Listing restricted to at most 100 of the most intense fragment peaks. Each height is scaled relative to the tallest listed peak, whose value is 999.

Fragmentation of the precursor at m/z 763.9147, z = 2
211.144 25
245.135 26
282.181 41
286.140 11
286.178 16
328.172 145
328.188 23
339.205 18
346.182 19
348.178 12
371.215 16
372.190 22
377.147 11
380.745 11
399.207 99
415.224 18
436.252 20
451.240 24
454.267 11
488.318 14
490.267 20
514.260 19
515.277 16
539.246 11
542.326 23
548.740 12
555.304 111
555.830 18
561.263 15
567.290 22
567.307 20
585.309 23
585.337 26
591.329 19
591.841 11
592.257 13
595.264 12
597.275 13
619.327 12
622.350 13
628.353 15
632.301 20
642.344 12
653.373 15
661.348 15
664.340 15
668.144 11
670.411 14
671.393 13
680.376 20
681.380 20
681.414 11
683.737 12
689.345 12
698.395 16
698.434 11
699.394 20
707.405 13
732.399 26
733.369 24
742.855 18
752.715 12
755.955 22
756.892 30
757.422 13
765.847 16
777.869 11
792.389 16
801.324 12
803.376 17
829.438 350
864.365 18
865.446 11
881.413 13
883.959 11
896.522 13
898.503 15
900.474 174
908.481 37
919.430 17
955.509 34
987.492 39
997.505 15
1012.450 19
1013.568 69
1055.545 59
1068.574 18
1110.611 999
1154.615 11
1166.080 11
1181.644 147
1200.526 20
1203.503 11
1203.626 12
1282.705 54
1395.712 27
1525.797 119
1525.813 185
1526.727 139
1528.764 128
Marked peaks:
| m/z | ion |
|---|---|
| 488.318 | y4 |
| 732.399 | y6 |
| 829.438 | y7 |
| 415.224 | y7^2+ |
| 900.474 | y8 |
| 1013.568 | y9 |
| 1110.611 | y10 |
| 1181.644 | y11 |
| 591.329 | y11^2+ |
| 1282.705 | y12 |
| 245.135 | b2 |
| 346.182 | b3 |
| 514.260 | b5 |
| 698.395 | b7 |
| 585.337 | y5-H2O |
| 1395.712 | y13-H2O |
| 328.172 | b3-H2O |
| 399.207 | b4-H2O |
| 680.376 | b7-H2O |
| 211.144 | internal PL |
| 282.181 | internal APL |
Peptide: LMTAPLAPEDTVIR
Certainty: 99%
Error: -1.7 ppm; Explained intensity: 55%; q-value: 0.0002; Species: Escherichia coli; Peptide ends: one end was not made by the enzyme

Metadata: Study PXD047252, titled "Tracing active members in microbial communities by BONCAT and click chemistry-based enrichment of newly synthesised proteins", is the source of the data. Species listed for the study: Saccharomyces cerevisiae and Escherichia coli str. K-12 substr. W3110. Sample details: extract: newly synthesised protein eluate (amino acid-blocked streptavidin beads). Enzyme: trypsin. Acquired on Bruker Daltonics timsTOF series.